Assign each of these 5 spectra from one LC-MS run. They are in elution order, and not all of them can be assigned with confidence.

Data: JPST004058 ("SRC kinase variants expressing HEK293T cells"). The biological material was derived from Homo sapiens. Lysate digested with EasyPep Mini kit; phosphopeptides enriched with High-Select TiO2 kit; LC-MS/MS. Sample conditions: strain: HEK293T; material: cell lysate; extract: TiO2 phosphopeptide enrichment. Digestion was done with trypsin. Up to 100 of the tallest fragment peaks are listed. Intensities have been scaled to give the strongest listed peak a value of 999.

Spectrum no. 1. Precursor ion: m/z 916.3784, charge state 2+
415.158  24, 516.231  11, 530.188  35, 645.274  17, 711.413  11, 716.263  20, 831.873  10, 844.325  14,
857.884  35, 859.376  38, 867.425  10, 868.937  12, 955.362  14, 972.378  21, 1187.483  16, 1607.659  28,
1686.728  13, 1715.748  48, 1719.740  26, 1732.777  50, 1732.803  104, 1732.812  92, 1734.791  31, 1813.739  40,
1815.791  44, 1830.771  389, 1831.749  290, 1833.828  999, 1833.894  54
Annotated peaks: 415.158 is y3+ +TS[+79.9663]K, 530.188 is y4+ +D, 716.263 is y5+ +W, 844.325 is y6+ +Q, 972.378 is y7+ +Q, 1187.483 is y9+ +SQ, 516.231 is b5+, 645.274 is b6+ +E, 955.362 is y7-NH3+, 1831.749 is precursor+
Ranked matches:
* VSEEAESQQQWDTS[+79.9663]K	low, 55%
* VSEEAESQQQWDT[+79.9663]SK	very low, 35%
Too few site-determining ions to place the modification firmly.

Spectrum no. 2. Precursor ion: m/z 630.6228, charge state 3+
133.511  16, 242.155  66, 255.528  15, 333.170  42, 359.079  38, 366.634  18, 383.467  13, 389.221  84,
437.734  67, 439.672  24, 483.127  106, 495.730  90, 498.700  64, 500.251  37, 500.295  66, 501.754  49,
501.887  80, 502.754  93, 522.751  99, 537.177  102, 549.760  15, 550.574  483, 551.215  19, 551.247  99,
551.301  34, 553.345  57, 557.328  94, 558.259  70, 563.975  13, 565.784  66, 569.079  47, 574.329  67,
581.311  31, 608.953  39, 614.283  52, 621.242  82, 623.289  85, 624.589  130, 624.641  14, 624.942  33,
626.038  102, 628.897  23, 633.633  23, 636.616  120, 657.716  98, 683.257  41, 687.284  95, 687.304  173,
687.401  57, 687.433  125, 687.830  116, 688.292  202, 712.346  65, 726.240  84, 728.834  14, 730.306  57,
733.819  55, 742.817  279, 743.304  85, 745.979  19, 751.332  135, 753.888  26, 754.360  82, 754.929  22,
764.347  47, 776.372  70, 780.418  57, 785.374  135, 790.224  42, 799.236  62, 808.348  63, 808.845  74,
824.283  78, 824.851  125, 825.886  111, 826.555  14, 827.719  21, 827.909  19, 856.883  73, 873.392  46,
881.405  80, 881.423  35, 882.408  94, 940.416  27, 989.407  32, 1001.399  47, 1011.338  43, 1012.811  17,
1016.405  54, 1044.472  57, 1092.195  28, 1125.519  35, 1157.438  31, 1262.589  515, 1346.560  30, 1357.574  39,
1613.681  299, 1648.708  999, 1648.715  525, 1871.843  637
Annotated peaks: 501.754 is y8++, 565.784 is y9++ +Q, 687.304 is y10++ +Y[+79.9663], 751.332 is y11++ +Q, 1648.708 is y12+ +F, 824.851 is y12++, 881.405 is y13++ +L, 389.221 is b3+ +QLF, 742.817 is y11-NH3++, 500.251 is b4-NH3+, 624.942 is precursor-NH3+++
Ranked matches:
* QLFQY[+79.9663]QEGVREEQR	fairly high, 90%
Bond coverage: 6 of 13; Residues whose order the peaks leave open: E7-R14

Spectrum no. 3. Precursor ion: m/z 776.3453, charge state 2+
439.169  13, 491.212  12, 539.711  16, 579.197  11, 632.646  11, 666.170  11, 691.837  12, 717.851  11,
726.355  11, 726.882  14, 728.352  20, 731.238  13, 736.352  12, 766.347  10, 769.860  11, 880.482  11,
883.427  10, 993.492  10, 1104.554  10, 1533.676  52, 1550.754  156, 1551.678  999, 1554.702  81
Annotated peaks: 539.711 is b8++, 1551.678 is precursor+
Ranked matches:
* GRVYNY[+79.9663]MNAVER	very low, 30%
* GRVY[+79.9663]NYMNAVER	very low, 30%
Too few site-determining ions to place the modification firmly.

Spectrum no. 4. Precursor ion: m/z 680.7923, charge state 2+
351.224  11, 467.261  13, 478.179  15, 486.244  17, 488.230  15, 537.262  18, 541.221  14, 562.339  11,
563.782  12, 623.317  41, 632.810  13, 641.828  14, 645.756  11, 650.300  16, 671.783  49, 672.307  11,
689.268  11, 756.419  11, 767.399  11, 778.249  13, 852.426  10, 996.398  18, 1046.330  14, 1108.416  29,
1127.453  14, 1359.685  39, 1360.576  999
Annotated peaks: 996.398 is b7+, 1127.453 is b8+ +M, 671.783 is precursor-H2O++, 1360.576 is precursor+
Ranked matches:
* RPPWSY[+79.9663]EMSK	low, 55%
* RPPWS[+79.9663]YEMSK	very low, 5%
Too few site-determining ions to place the modification firmly.

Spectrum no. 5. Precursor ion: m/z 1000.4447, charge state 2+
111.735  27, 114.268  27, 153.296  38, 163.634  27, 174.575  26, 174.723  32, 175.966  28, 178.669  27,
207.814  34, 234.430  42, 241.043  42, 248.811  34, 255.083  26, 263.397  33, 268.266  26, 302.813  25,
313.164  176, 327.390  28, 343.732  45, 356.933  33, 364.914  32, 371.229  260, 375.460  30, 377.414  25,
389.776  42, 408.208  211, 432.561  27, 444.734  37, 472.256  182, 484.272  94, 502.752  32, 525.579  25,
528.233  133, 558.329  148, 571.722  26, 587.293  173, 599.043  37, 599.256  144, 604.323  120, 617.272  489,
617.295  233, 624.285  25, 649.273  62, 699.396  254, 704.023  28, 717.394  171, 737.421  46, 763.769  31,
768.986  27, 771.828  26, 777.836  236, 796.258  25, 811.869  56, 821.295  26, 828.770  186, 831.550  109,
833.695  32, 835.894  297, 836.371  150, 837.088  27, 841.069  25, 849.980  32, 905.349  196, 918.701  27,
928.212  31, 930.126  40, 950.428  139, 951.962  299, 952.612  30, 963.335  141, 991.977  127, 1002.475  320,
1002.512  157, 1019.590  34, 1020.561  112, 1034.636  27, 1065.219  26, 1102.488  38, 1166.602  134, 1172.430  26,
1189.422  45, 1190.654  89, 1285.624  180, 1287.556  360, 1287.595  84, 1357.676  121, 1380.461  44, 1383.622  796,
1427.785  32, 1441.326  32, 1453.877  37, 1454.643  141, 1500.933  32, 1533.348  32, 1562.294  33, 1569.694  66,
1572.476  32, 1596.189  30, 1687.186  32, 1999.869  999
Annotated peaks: 649.273 is y5+, 963.335 is y7+ +FS[+79.9663], 1383.622 is y11+, 1454.643 is y12+ +A, 617.272 is b6+, 1285.624 is y11-H3PO4+, 528.233 is b5-H2O+, 599.256 is b6-H2O+, 1166.602 is b11-H2O+, 1999.869 is precursor+
Ranked matches:
* ETVSEAPPLLFS[+79.9663]DEEEK	fairly high, 90%
Bond coverage: 4 of 16; Residues whose order the peaks leave open: E1-E5, P7-L10, F11-S12, D13-K17